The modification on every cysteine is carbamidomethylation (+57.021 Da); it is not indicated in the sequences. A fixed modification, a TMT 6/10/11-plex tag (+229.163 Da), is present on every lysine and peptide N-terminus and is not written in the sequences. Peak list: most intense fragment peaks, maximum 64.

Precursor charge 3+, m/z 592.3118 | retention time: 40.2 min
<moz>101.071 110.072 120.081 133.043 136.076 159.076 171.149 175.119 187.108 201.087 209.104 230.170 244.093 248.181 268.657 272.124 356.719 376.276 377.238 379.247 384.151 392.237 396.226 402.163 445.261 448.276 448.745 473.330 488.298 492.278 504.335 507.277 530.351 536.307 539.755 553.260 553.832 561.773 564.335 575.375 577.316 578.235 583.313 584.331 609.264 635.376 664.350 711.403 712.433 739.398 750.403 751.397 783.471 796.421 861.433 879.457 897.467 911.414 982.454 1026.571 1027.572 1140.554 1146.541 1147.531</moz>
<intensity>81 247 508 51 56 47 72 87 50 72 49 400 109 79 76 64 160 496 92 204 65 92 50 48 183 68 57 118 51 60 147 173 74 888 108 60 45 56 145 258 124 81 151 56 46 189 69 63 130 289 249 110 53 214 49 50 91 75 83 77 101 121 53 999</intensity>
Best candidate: TNFFGTQDVCK [99%]
Chemical formula: C73[13C]8H125N17[15N]2O23S
Explained intensity: 45%
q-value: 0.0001
Order not shown by the fragments: T1-N2
Peaks accounted for: 101.071 is immonium Q, 120.081 is immonium F, 133.043 is immonium C(cam), 230.170 is whole tag, 268.657 is y2^2+, 376.276 is y1, 402.163 is internal GTQD, 445.261 is b2, 536.307 is y2, 564.335 is a3, 635.376 is y3, 711.403 is a4, 739.398 is b4, 750.403 is y4, 796.421 is b5, 861.433 is y5-NH3, 879.457 is b6-H2O, 897.467 is b6, 1140.554 is b8

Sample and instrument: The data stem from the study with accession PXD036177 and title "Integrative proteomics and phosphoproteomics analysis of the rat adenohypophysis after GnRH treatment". The sample was sourced from Rattus norvegicus. Recorded for this sample: material: adenohypophysis; multiplexed conditions: negative control and GnRH (gonadorelin) treated. Enzymatic digestion was performed using trypsin. Acquired on Q Exactive HF with HCD.